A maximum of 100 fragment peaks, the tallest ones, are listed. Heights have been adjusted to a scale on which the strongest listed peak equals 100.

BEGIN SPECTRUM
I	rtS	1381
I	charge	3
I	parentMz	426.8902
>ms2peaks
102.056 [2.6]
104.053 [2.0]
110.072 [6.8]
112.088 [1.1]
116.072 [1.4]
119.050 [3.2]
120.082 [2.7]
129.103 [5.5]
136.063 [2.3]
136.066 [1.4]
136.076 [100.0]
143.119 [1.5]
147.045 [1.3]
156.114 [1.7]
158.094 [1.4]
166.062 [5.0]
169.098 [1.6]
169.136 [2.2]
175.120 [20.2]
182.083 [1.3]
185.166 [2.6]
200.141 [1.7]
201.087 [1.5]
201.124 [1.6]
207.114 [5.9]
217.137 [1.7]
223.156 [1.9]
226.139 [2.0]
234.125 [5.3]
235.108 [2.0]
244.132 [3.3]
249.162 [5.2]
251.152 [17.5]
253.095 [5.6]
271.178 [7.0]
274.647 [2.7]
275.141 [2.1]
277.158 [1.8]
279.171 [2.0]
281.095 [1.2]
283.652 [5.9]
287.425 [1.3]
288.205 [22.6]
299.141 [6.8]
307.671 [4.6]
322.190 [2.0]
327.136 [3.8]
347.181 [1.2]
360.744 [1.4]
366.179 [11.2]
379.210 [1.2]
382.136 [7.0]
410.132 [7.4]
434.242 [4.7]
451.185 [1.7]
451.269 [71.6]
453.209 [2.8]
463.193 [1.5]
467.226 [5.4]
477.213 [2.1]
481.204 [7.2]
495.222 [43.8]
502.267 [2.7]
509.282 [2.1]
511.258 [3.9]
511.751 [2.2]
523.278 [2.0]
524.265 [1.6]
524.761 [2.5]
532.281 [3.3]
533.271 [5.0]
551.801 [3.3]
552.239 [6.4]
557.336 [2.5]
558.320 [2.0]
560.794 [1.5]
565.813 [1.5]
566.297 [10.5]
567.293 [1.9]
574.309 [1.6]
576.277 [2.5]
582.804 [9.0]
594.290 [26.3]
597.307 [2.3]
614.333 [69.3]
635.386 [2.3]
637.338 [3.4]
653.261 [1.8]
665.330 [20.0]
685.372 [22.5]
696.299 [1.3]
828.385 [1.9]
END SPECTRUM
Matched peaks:
E immonium	102.056
H immonium	110.072
R-NH3 immonium	112.088
Y immonium	136.076
y1-NH3+	158.094
y1+	175.120
AY-CO internal	207.114
a2+	223.156
y3++	226.139
AY internal	235.108
YI-CO internal	249.162
b2+	251.152
HD internal	253.095
y2-NH3+	271.178
YI internal	277.158
y2+	288.205
YY-CO internal	299.141
y4++	307.671
YY internal	327.136
b3+	366.179
HDE internal	382.136
y3-NH3+	434.242
y3+	451.269
a4+	467.226
b4-H2O+	477.213
HDEV internal	481.204
b4+	495.222
AYYI internal	511.258
a5+	566.297
b5-H2O+	576.277
b5+	594.290
y4-NH3+	597.307
y4+	614.333
a6+	637.338
b6+	665.330
y5+	685.372
Sequences that fit:
* IHDEVAYYIR	moderate
* LHDEVAYYIR	very low
These differ only by I and L, which have the same mass.

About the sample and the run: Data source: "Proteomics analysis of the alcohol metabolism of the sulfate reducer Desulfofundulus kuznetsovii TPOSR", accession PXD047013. Source species: Desulfofundulus sp. TPOSR. Sample details: strain: TPOSR (DSM 110707); genome: GCF_011393055.1; material: cells; treatment: methanol (20 mM) as electron donor; time: mid-exponential phase. Proteins were digested with trypsin. Fragment spectra were generated by HCD and measured on Orbitrap Exploris 480.